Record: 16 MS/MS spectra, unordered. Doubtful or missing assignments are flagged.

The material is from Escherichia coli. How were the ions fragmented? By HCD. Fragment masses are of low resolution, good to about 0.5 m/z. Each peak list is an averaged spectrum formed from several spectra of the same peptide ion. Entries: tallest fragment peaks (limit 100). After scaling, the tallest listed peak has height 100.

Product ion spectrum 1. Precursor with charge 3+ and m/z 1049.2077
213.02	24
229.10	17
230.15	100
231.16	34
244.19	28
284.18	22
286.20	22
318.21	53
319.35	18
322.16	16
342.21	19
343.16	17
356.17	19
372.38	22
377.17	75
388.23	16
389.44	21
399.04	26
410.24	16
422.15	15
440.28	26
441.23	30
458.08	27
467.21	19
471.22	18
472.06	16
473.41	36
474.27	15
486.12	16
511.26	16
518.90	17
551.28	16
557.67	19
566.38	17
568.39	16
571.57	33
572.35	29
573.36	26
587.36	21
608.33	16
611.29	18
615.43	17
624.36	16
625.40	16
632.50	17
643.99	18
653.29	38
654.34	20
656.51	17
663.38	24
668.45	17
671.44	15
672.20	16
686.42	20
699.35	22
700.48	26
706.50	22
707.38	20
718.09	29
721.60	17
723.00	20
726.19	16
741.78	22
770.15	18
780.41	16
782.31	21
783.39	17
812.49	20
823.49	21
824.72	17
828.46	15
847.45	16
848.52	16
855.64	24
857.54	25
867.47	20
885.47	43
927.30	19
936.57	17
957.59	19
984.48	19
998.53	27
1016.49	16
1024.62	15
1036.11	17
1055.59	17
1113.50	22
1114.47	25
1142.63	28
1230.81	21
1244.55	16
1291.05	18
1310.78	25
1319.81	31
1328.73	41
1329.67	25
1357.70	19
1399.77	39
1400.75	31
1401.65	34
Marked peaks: 230.15 -> b2 | 244.19 -> y2 | 372.38 -> y3 | 377.17 -> b3 | 473.41 -> y4 | 474.27 -> y4 iso1 | 668.45 -> y6-NH3 | 855.64 -> y8 | 857.54 -> y17 2+ | 957.59 -> y19 2+ | 984.48 -> y9 | 1055.59 -> y10 | 1142.63 -> y11 | 1319.81 -> y27 2+ | 1328.73 -> y13 | 1329.67 -> y13 iso1 | 1399.77 -> y14 | 1400.75 -> y14 iso1
Hits: {"TQFMGPEGVAN[Deamidated]VSLSNIAGESAEGLLVTKPK": "75%", "TQFMGPEGVANVSLSN[Deamidated]IAGESAEGLLVTKPK": "20%"}

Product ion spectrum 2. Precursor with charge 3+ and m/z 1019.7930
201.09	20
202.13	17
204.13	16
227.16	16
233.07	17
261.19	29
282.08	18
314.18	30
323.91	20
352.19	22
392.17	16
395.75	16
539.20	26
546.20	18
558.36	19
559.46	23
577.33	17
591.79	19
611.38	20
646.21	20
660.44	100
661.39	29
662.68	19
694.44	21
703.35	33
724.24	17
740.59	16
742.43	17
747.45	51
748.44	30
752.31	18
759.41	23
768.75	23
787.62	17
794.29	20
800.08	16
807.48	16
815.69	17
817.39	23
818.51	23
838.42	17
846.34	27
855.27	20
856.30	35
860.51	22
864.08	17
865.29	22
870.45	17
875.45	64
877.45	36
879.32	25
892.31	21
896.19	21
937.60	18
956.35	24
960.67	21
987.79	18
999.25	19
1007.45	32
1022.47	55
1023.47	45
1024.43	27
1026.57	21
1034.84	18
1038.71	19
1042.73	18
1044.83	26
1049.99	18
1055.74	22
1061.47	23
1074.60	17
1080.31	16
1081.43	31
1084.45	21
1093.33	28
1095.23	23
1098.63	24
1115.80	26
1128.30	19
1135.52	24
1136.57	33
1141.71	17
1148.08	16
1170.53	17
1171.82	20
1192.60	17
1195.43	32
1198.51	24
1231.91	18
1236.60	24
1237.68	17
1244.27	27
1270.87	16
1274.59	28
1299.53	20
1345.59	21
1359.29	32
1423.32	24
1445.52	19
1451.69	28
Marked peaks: 646.21 -> b6 | 660.44 -> y6 | 661.39 -> y6 iso1 | 747.45 -> y7 | 748.44 -> y7 iso1 | 759.41 -> b7-H2O | 818.51 -> y8 | 875.45 -> y9 | 1022.47 -> y10 | 1023.47 -> y10 iso1 | 1135.52 -> y11 | 1236.60 -> y12 | 1237.68 -> y12 iso1 | 1445.52 -> b12
Hits: {"SNPSPYMFFMQDNDFTLFGASPESSLK": "90%"}
Elemental formula: C138H197N31O44S2

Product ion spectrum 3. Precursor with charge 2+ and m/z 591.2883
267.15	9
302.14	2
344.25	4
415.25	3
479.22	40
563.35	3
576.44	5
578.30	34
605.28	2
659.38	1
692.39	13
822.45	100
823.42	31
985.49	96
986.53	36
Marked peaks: 302.14 -> y3-NH3 | 479.22 -> y4 | 576.44 -> a5 | 578.30 -> y5 | 822.45 -> y7 | 823.42 -> y7 iso1 | 985.49 -> y8 | 986.53 -> y8 iso1
Hits: {"VPYMLVC[Carbamidomethyl]GDK": "90%"}
Elemental formula: C52H84N12O15S2

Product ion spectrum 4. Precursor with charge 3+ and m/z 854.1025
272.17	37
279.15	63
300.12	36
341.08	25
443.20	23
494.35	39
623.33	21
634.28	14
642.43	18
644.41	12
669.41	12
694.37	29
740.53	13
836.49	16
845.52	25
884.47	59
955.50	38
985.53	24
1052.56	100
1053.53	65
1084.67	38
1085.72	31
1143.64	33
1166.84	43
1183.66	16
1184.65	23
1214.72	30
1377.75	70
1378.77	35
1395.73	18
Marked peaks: 272.17 -> a3 | 300.12 -> b3 | 494.35 -> y4 | 623.33 -> y5 | 694.37 -> y6 | 955.50 -> y8 | 1052.56 -> y9 | 1053.53 -> y9 iso1 | 1084.67 -> b20 2+ | 1166.84 -> y21 2+ | 1183.66 -> b11 | 1184.65 -> b22-H2O 2+ | 1377.75 -> y12 | 1378.77 -> y12 iso1 | 1395.73 -> b13
Hits: {"VEAEIISPDKTPDLPNFAETFAR": "90%"}
Elemental formula: C115H178N28O38

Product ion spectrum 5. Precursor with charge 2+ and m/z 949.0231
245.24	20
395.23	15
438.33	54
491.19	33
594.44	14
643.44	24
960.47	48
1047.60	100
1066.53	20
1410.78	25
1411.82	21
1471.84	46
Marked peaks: 491.19 -> y4 | 960.47 -> y8 | 1047.60 -> y9 | 1471.84 -> y13
Hits: {"SLPQLVVLSNLELSDNR": "90%"}
Elemental formula: C82H141N23O28

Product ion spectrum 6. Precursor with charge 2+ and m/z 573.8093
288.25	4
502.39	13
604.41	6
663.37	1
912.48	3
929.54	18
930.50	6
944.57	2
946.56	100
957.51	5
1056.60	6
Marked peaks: 288.25 -> y2 | 502.39 -> y4 | 929.54 -> y8-NH3 | 930.50 -> y8-NH3 iso1 | 944.57 -> a9 | 946.56 -> y8
Hits: {"TVNNDTLTIR": "90%"}
Elemental formula: C47H83N15O18

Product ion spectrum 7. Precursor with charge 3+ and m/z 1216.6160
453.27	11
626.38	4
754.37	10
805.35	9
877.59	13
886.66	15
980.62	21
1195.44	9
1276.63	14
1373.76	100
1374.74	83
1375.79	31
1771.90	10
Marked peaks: 877.59 -> y8 | 886.66 -> y18 2+ | 1195.44 -> y23-H2O 2+ or y23-NH3 2+ | 1276.63 -> y13 | 1373.76 -> y14 | 1374.74 -> y14 iso1 | 1771.90 -> y18
Hits: {"VGGEFLPQINEGDLLYMPSTLPGISAAEAASMLQK": "60%"}

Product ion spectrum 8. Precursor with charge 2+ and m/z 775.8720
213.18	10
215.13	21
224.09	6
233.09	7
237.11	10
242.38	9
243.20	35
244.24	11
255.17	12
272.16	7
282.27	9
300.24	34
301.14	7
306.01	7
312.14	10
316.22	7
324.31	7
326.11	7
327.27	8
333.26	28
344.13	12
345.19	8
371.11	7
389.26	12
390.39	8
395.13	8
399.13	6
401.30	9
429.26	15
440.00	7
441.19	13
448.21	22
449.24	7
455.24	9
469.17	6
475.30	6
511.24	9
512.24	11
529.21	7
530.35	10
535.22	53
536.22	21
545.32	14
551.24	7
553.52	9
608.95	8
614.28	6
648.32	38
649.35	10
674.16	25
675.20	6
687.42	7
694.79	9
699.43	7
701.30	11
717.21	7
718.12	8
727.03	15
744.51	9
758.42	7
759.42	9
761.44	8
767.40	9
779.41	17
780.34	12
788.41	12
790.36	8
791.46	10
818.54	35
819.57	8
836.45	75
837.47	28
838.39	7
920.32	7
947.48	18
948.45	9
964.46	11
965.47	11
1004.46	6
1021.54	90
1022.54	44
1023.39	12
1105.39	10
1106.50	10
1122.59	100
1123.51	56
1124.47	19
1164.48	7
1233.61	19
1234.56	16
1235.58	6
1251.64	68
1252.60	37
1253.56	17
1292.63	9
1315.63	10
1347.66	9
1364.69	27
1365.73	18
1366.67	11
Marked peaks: 272.16 -> a3 | 282.27 -> b3-H2O | 300.24 -> b3 | 316.22 -> y3-NH3 | 333.26 -> y3 | 401.30 -> a4 | 429.26 -> b4 | 448.21 -> y4 | 449.24 -> y4 iso1 | 511.24 -> y10 2+ | 512.24 -> b5-H2O | 530.35 -> b5 | 535.22 -> y5 | 536.22 -> y5 iso1 | 648.32 -> y6 | 649.35 -> y6 iso1 | 687.42 -> a7 | 761.44 -> y7-H2O | 779.41 -> y7 | 836.45 -> y8 | 837.47 -> y8 iso1 | 947.48 -> y9-NH3 | 948.45 -> y9-NH3 iso1 | 964.46 -> y9 | 1004.46 -> y10-NH3 | 1021.54 -> y10 | 1022.54 -> y10 iso1 | 1122.59 -> y11 | 1123.51 -> y11 iso1 | 1233.61 -> y12-H2O | 1251.64 -> y12 | 1252.60 -> y12 iso1 | 1347.66 -> y13-NH3 | 1364.69 -> y13 | 1365.73 -> y13 iso1
Hits: {"SVIETGQGMLSDGEK": "99%"}
Elemental formula: C63H107N17O26S

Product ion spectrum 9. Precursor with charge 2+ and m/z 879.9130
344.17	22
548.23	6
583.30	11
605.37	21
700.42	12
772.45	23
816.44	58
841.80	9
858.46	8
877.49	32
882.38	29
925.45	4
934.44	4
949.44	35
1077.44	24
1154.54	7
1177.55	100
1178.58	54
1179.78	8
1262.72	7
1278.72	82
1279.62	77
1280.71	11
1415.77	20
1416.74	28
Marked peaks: 344.17 -> b3 | 548.23 -> y4 | 605.37 -> y5 | 772.45 -> y14 2+ or y7-H2O | 877.49 -> y8 | 882.38 -> b8 | 1154.54 -> b11 | 1177.55 -> y11 | 1178.58 -> y11 iso1 | 1278.72 -> y12 | 1279.62 -> y12 iso1 | 1415.77 -> y13
Hits: {"SQQHTTQASGQGMLER": "90%"}
Elemental formula: C69H115N25O27S

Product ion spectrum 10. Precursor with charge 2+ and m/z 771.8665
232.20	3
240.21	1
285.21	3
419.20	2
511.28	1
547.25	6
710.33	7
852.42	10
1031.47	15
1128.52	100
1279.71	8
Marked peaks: 232.20 -> y2 | 547.25 -> y5 | 710.33 -> y6 | 1031.47 -> y9 | 1128.52 -> y10
Hits: {"VAIMPGYTYGEEGR": "90%"}
Elemental formula: C68H103N17O22S

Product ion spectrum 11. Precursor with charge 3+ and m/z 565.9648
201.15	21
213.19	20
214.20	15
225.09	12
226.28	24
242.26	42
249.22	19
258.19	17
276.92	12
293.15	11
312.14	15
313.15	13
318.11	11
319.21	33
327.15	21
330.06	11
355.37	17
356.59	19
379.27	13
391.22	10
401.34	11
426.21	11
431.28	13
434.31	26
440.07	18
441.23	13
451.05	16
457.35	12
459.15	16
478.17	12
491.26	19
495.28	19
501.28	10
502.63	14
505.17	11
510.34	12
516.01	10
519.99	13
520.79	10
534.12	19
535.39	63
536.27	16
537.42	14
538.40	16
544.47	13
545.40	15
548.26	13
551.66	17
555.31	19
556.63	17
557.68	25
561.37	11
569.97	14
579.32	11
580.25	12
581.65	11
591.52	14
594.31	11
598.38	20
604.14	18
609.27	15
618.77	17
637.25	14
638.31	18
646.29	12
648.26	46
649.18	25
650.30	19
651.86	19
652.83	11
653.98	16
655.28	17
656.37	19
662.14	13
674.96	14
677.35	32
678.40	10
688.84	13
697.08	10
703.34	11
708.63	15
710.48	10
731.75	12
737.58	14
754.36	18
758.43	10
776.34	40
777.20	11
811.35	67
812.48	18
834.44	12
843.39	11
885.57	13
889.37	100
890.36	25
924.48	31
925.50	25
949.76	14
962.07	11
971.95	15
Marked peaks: 201.15 -> b2 | 319.21 -> y3 | 434.31 -> y4 or b9-H2O 2+ | 535.39 -> y5 | 536.27 -> y5 iso1 | 648.26 -> y6 | 649.18 -> y6 iso1 | 811.35 -> y7 | 812.48 -> y7 iso1 | 885.57 -> b9 | 924.48 -> y8
Hits: {"TVLTNSGVLYITDDGK": "90%"}
Elemental formula: C74H122N18O27

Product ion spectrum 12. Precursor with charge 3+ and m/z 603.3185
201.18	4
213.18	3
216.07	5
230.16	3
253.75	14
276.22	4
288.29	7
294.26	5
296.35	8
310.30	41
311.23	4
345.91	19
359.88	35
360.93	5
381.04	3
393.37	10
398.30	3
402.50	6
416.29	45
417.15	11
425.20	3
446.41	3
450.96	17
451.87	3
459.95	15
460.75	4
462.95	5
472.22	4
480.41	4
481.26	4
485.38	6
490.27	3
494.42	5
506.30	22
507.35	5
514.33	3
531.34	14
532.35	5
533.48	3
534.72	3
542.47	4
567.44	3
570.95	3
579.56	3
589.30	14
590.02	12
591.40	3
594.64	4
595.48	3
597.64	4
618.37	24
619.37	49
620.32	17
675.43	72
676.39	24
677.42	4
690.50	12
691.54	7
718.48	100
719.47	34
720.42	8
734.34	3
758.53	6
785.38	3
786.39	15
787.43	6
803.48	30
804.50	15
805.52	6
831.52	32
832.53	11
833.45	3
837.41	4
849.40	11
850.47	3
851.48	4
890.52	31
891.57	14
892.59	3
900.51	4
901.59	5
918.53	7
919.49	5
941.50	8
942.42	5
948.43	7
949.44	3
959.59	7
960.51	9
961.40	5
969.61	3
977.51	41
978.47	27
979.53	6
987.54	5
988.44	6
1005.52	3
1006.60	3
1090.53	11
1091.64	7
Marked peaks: 253.75 -> b4 2+ | 276.22 -> b2-H2O | 288.29 -> y2 | 294.26 -> b2 | 310.30 -> b5 2+ | 359.88 -> b6 2+ | 398.30 -> y3-H2O | 416.29 -> y3 | 417.15 -> y3 iso1 | 450.96 -> b8-H2O 2+ | 459.95 -> b8 2+ | 506.30 -> b4 | 507.35 -> b4 iso1 | 514.33 -> y4-NH3 | 531.34 -> y4 | 532.35 -> y4 iso1 | 567.44 -> b10 2+ | 618.37 -> y5 | 619.37 -> b5 | 620.32 -> b5 iso1 | 675.43 -> y6 | 676.39 -> y6 iso1 | 690.50 -> a6 | 718.48 -> b6 | 719.47 -> b6 iso1 | 786.39 -> y7-NH3 | 787.43 -> y7-NH3 iso1 | 803.48 -> y7 | 804.50 -> y7 iso1 | 831.52 -> b7 | 832.53 -> b7 iso1 | 890.52 -> y8 | 891.57 -> y8 iso1 | 918.53 -> b8 | 919.49 -> b8 iso1 | 960.51 -> y9-NH3 | 961.40 -> y9-NH3 iso1 | 977.51 -> y9 | 978.47 -> y9 iso1 | 1005.52 -> b9 | 1090.53 -> y10 | 1091.64 -> y10 iso1
Hits: {"RHPDLVISSQGSN[Deamidated]QLR": "99%"}
Elemental formula: C75H126N26O26

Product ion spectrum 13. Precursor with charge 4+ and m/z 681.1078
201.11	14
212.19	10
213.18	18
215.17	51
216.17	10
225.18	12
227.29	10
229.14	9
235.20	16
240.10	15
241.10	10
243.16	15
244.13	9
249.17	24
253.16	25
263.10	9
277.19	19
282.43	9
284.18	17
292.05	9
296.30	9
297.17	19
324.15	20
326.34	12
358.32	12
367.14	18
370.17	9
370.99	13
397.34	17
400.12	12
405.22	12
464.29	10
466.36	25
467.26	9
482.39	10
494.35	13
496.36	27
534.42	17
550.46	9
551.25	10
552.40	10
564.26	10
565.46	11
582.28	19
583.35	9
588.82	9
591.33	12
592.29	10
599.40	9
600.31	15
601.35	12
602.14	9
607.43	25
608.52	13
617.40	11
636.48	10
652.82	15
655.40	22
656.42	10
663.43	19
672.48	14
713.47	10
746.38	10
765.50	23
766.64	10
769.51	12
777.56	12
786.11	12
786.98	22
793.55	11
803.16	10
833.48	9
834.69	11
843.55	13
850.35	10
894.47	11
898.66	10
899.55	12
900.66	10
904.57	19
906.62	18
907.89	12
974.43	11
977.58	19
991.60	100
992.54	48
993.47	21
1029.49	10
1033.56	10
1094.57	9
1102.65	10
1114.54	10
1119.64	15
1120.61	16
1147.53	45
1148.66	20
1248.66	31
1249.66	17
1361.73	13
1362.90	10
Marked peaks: 213.18 -> b2 | 284.18 -> b3 | 466.36 -> y3 | 467.26 -> y3 iso1 | 599.40 -> b12 2+ | 600.31 -> b6 | 765.50 -> y6 | 766.64 -> y6 iso1 | 894.47 -> y7 | 977.58 -> y16 2+ | 991.60 -> y8 | 992.54 -> y8 iso1 | 1102.65 -> y9-NH3 | 1119.64 -> y9 | 1248.66 -> y10 | 1249.66 -> y10 iso1 | 1361.73 -> y11 | 1362.90 -> y11 iso1
Hits: {"VIASTQPAQTTVYLEQPEAIDYKR": "99%"}
Elemental formula: C121H193N31O40

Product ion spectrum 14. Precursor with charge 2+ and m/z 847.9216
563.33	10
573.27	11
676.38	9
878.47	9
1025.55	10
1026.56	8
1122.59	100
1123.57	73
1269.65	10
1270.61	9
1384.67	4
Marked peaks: 563.33 -> y5 | 573.27 -> b5 | 676.38 -> y6 | 878.47 -> y8 | 1025.55 -> y9 | 1026.56 -> y9 iso1 | 1122.59 -> y10 | 1123.57 -> y10 iso1 | 1269.65 -> y11 | 1270.61 -> y11 iso1
Hits: {"VDPNFPFAMLFPGSR": "90%"}
Elemental formula: C80H115N19O20S

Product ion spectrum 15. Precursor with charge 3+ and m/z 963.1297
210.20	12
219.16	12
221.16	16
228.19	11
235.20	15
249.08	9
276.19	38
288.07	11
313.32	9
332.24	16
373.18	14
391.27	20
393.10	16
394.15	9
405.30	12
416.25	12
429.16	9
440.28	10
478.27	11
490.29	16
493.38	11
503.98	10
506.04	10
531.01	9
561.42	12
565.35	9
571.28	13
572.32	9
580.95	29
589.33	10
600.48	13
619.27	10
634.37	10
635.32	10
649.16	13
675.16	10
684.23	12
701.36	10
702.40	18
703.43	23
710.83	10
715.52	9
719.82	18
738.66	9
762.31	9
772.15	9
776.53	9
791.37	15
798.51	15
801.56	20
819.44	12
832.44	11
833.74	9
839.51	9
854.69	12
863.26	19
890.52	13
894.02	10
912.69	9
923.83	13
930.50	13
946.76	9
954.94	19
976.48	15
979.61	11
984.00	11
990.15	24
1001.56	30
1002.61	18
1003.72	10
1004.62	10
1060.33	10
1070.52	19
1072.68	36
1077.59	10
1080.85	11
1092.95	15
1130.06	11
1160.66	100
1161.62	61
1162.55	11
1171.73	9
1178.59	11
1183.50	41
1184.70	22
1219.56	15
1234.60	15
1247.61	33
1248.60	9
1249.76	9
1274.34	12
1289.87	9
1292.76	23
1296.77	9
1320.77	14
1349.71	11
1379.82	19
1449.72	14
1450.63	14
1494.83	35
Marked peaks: 235.20 -> a2 | 276.19 -> y2 | 405.30 -> y3 | 580.95 -> y11 2+ | 703.43 -> y6 | 791.37 -> b6 | 832.44 -> y7 | 976.48 -> y9 | 1092.95 -> b20 2+ | 1160.66 -> y11 | 1161.62 -> y11 iso1 | 1183.50 -> b9 | 1247.61 -> y12 | 1248.60 -> y12 iso1 | 1349.71 -> b11-H2O | 1449.72 -> y14 | 1450.63 -> y14 iso1
Hits: {"YVTWQIYDNIAATTSPSSGEGLQETR": "99%"}
Elemental formula: C126H191N33O45

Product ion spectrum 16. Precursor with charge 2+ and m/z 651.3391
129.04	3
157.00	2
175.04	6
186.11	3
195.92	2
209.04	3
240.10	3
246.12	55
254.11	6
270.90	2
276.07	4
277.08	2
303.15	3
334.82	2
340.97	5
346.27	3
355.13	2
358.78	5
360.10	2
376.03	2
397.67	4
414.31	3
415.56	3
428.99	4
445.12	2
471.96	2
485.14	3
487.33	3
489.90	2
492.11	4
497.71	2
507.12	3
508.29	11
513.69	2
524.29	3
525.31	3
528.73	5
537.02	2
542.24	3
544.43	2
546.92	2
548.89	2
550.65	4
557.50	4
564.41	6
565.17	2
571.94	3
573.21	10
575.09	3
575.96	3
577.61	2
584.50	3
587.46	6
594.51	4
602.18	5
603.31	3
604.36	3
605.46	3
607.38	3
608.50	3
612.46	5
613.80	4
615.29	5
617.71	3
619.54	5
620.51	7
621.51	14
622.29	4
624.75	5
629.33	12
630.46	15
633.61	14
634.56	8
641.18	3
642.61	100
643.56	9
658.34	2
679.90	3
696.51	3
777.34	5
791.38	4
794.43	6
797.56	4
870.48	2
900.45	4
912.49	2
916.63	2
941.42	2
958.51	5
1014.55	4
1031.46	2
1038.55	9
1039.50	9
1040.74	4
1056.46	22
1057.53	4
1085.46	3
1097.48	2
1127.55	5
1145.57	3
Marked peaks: 129.04 -> a1 | 175.04 -> y1 | 246.12 -> y2 | 254.11 -> b2 | 355.13 -> b3 | 508.29 -> y4 | 573.21 -> y10 2+ | 642.61 -> prec-H2O 2+ | 777.34 -> b7-NH3 | 791.38 -> y7 | 794.43 -> b7 | 941.42 -> b8 | 1031.46 -> y9-NH3 | 1038.55 -> b9-H2O | 1039.50 -> b9-NH3 | 1056.46 -> b9 | 1057.53 -> b9 iso1 | 1145.57 -> y10
Hits: {"RPTRPADFDAR": "99%"}
Elemental formula: C55H88N20O17